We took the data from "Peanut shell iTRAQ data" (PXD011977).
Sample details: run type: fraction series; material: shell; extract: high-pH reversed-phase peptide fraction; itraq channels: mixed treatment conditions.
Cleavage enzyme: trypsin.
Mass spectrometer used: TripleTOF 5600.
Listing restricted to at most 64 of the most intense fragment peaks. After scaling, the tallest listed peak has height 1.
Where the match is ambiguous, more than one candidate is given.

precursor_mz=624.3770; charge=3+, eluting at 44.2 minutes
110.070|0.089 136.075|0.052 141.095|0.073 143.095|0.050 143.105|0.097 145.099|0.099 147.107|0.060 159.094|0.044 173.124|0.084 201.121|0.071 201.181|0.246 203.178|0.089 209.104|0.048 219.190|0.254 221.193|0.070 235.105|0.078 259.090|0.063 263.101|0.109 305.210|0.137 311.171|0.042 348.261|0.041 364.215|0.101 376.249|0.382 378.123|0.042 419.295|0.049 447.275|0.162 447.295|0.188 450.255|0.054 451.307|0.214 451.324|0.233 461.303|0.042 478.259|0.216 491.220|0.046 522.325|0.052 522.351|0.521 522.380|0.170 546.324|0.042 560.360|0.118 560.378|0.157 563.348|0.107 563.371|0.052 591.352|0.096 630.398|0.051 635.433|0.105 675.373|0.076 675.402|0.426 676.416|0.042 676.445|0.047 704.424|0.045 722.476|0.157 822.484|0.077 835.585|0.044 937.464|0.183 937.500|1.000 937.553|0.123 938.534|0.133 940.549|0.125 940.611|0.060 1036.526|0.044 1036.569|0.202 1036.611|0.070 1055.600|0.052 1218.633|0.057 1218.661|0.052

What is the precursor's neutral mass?
M = (m/z − 1.00728) × 3 = 1870.109 Da.

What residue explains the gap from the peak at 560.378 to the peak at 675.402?
Measured gap 115.024 versus residue mass 115.027: a match to aspartate (D).

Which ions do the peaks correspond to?
a1 at 348.261 | b1 at 376.249 | a2 at 419.295 | b2 at 447.295 | y1 at 451.324 | internal LDFD at 491.220 | y2 at 522.351 | b3 at 560.378 | y3 at 635.433 | b4 at 675.402 | y4 at 722.476 | b5 at 822.484 | b6 at 937.500 | b7 at 1036.569 | b9-H2O at 1218.661

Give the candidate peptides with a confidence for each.
(+304.21)-AALDFDVLSIAK(+304.21) (confident, 99%)